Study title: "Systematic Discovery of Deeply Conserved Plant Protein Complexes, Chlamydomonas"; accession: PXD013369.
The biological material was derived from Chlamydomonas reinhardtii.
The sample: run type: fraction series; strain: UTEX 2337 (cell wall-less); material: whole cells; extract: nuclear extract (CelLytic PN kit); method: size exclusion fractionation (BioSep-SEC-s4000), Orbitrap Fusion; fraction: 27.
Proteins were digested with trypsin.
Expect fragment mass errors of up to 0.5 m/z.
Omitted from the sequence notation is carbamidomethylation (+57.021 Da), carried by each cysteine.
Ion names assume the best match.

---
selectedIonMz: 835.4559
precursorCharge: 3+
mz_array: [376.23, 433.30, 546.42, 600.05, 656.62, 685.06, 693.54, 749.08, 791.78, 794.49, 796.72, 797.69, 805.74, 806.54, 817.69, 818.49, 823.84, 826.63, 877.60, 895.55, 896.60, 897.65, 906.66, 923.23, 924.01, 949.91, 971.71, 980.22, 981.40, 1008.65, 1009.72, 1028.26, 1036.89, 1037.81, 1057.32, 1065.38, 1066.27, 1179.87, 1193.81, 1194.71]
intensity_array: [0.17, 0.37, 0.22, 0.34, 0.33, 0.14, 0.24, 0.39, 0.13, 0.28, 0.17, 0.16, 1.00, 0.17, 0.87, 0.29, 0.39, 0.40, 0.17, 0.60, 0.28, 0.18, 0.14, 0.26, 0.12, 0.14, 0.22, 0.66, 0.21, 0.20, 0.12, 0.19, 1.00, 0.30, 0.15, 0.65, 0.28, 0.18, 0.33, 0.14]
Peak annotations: y3 +TQK at 376.23, y4 +G at 433.30, y5 +L at 546.42, y6 +F at 693.54, y7 +T at 794.49, y8 +T at 895.55, y9 +I at 1008.65, y11 +GQ at 1193.81, b11²⁺ at 600.05, b12²⁺ +L at 656.62, b13²⁺ +G at 685.06, b14²⁺ +Q at 749.08, b15²⁺ +I at 805.74, b17²⁺ +TT at 906.66, b18²⁺ +F at 980.22, b19²⁺ +L at 1036.89, b20²⁺ +G at 1065.38, b22²⁺ +TQ at 1179.87, y8-H2O at 877.60, b15-H2O²⁺ at 796.72, y8 isotope at 896.60, y9 isotope at 1009.72, y11 isotope at 1194.71
Peptide call: LCIVNKNEAGVLGQITTFLGTQK - 0.99
Calculated mass: 2503.3468 Da
Bond coverage: 11 of 22
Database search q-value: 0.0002
Source protein: Phosphoglycerate dehydrogenase (CHLRE_07g344550v5, A0A2K3DKU5)
Location: 422-444
Neutral mass: 2503.346 Da